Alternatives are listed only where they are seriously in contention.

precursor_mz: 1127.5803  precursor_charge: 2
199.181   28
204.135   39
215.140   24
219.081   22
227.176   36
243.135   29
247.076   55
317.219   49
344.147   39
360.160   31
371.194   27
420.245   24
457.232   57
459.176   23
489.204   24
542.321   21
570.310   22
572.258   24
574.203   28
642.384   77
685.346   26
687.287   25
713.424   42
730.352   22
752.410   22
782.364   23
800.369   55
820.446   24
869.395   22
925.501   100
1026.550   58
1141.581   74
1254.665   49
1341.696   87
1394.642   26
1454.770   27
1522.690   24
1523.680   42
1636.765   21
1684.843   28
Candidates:
1. LLDDLDDLSLDTPDAPEVLGK (99%)
Elemental formula: C98H160N22O38; Calculated monoisotopic mass: 2253.1264 Da; Matched intensity: 65%; Cleavages seen: 14 of 20; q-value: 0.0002; Order taken from the database: P13-D14, P16-V18, G20-K21
What each peak is:
- y9, 925.501
- y13, 1341.696
- y6, 642.384
- y11, 1141.581
- y10, 1026.550
- b4, 457.232
- b7, 800.369
- y3, 317.219
- y12, 1254.665
- y7, 713.424
- internal LDD, 344.147
- y2, 204.135
- b2, 227.176
- a2, 199.181
- y16, 1684.843
- y14, 1454.770
- b6, 685.346
- internal DDLD, 459.176
- b7-H2O, 782.364
- b5, 570.310
- a5, 542.321

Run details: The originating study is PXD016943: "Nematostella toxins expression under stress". Sample: Nematostella vectensis. Experimental condition: material: whole polyps (3 females pooled); strain: North Carolina population; treatment: control (20 °C, normal conditions). The protease here was trypsin. The mass spectrometer used was Q Exactive, with HCD as the fragmentation method.